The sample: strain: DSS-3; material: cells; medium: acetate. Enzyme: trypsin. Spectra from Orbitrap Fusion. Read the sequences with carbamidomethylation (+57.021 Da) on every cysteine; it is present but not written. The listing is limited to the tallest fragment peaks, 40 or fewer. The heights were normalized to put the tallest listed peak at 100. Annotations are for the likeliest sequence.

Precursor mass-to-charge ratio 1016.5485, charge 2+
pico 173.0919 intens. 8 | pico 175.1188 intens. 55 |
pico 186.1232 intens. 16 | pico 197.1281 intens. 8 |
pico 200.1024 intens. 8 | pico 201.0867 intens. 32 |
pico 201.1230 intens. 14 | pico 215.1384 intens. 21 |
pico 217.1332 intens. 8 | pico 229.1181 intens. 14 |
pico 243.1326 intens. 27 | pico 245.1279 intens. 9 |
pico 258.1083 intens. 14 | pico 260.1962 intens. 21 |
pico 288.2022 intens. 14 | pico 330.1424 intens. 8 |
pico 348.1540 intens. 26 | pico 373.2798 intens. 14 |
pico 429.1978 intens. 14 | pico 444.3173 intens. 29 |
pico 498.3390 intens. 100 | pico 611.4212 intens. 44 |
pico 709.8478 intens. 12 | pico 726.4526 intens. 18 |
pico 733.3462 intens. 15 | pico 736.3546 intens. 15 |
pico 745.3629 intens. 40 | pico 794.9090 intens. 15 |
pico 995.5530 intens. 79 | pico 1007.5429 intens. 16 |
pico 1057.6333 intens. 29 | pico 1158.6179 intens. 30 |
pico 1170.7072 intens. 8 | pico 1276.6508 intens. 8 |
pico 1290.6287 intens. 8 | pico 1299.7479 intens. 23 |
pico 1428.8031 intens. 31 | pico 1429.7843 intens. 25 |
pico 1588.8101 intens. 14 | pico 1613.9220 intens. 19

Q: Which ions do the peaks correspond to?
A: 260.1962 -> y2; 373.2798 -> y3; 444.3173 -> y4; 1057.6333 -> y10; 1170.7072 -> y11; 1299.7479 -> y12; 1428.8031 -> y13; 1613.9220 -> y15; 201.0867 -> b2; 348.1540 -> b3; 733.3462 -> b7; 1290.6287 -> b12; 709.8478 -> b13++; 745.3629 -> b14++; 1588.8101 -> b15; 794.9090 -> b15++; 330.1424 -> b3-H2O; 736.3546 -> b14-H2O++; 173.0919 -> a2; 1007.5429 -> precursor-H2O++; 186.1232 -> int. GK; 200.1024 -> int. QA; 201.1230 -> int. LS; 215.1384 -> int. EL-CO; 229.1181 -> int. VE; 243.1326 -> int. EL; 258.1083 -> int. EQ

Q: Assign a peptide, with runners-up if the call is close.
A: EAFAGKEELSVEQAVALIK, secure, 99%

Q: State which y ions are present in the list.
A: y2, y3, y4, y10, y11, y12, y13 and y15.

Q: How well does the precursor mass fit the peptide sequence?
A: With a calculated m/z of 1016.5517, the error comes to -3.1 ppm.

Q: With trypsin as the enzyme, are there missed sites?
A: 1, located after K6.